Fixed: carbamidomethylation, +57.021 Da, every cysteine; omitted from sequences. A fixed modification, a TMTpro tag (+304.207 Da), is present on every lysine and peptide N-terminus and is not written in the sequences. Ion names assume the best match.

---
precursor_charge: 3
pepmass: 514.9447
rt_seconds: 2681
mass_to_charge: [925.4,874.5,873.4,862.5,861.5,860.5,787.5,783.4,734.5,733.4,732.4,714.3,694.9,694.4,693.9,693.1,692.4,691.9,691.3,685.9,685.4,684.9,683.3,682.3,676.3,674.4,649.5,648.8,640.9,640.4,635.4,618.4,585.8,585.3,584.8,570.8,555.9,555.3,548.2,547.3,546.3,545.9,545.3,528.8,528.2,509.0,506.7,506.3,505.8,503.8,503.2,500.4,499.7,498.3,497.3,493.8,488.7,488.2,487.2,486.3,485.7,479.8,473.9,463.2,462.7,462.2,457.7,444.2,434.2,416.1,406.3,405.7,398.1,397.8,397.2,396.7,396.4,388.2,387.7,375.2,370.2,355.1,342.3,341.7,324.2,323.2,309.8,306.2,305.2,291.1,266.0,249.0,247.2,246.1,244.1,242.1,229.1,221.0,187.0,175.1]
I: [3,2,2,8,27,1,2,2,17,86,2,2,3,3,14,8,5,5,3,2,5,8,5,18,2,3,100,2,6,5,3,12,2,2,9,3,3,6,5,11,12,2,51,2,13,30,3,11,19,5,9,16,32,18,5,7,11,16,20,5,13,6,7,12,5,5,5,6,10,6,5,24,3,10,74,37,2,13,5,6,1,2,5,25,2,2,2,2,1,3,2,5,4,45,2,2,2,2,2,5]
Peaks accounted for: {"y1": 175.1, "y2": 246.1, "y3": 375.2, "y5": 545.3, "y6": 682.3, "y6(2+)": 341.7, "y7(2+)": 405.7, "y8": 925.4, "y8(2+)": 463.2, "y10(2+)": 555.3, "b1": 434.2, "b3": 618.4, "b4": 733.4, "b5": 861.5, "b6(2+)": 499.7, "b8(2+)": 584.8, "b9(2+)": 649.5, "b10(2+)": 684.9, "y2-NH3": 229.1, "y7-H2O(2+)": 396.7, "b7(2+) or y5-NH3": 528.2, "parent-H2O(3+)": 509.0, "y6+i": 683.3, "b4+i": 734.5, "b5+i": 862.5}
Interpretation: ELADQHGLEAR
Confidence: 99%
Next best: none close
Modified residues: only the fixed ones
Chemical formula: C59[13C]7H108N18[15N]2O22
Calculated monoisotopic mass: 1541.8123 Da
Error: +0.0 ppm
Bonds covered: 8 of 10
Protein's organism: Streptomyces formicae
Measured neutral mass: 1541.812 Da
Residues whose order the peaks leave open: L2-A3, G7-L8

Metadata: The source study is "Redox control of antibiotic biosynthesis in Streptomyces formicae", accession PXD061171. organism=Streptomyces formicae. Enzyme: trypsin. The measurements used Orbitrap Eclipse as the mass spectrometer and CID for fragmentation. Fragment masses are of low resolution, good to about 0.5 m/z.